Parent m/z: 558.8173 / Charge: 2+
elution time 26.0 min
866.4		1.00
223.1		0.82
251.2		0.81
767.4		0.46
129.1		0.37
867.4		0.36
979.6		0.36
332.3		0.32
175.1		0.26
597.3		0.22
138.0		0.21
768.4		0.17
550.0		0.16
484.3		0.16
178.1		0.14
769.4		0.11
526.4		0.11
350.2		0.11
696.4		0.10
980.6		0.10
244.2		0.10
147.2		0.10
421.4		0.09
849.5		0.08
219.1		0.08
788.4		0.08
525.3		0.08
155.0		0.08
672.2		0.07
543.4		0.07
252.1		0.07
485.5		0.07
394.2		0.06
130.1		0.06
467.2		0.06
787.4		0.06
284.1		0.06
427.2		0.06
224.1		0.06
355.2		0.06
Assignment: HLVAVLGHDR, 0.99
Elemental formula: C49H81N17O13
Calculated monoisotopic mass: 1115.6200 Da
Mass error: +0.1 ppm
Bond coverage: 8 of 9
Taxon: Mycolicibacterium smegmatis
Observed mass: 1115.620 Da
Stretches of unproven order: H8-D9
Peak annotations:
m/z 175.1: y(1)
m/z 223.1: a(2)
m/z 251.2: b(2)
m/z 332.3: b(3)-H2O
m/z 350.2: b(3)
m/z 421.4: b(4)
m/z 427.2: y(3)
m/z 467.2: y(4)-NH3
m/z 484.3: y(4)
m/z 550.0: prec-H2O^2+
m/z 597.3: y(5)
m/z 696.4: y(6)
m/z 767.4: y(7)
m/z 768.4: y(7) 13C
m/z 849.5: y(8)-NH3
m/z 866.4: y(8)
m/z 867.4: y(8) 13C
m/z 979.6: y(9)
m/z 980.6: y(9) 13C

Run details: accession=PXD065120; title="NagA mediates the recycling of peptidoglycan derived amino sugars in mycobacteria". The sample was prepared from Mycolicibacterium smegmatis. Sample conditions: material: whole cells; medium: Middlebrook 7H9; time: mid-exponential phase (OD600 0.8); genotype: nagA deletion mutant. Proteins were proteolysed with trypsin. The mass spectrometer was Orbitrap Fusion. Fragments were measured at unit resolution, so match them within 0.5 m/z.